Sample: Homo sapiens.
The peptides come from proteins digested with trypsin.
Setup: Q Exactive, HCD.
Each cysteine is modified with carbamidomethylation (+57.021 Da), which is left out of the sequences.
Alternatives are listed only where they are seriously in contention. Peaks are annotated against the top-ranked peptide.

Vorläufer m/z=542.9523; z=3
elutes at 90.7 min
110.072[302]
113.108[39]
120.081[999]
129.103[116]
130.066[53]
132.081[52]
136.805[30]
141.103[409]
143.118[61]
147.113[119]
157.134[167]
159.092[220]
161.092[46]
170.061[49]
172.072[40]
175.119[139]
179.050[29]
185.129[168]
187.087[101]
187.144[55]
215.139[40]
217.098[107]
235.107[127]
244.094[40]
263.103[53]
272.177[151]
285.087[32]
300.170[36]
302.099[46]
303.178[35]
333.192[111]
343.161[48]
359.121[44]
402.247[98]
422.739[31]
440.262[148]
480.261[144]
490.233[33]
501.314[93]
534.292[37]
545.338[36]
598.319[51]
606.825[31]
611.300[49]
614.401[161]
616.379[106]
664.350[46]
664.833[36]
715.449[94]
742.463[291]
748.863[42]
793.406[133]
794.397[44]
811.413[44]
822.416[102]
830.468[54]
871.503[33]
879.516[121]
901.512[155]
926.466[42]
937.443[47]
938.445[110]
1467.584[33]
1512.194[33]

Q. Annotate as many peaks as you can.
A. 175.119 = y1 +R, 303.178 = y2 +Q, 402.247 = y3 +V, 501.314 = y4 +V, 614.401 = y5 +L, 742.463 = y6 +Q, 879.516 = y7 +H, 440.262 = y7 2+, 606.825 = y10 2+ +EGF, 664.350 = y11 2+ +D, 300.170 = b2 +LW, 598.319 = y10-NH3 2+, 748.863 = y12-NH3 2+, 272.177 = a2, 302.099 = internal-DEG, 110.072 = imm H, 120.081 = imm F, 159.092 = imm W

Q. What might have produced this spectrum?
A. LWDEGFHQLVVQR (confident, 98%)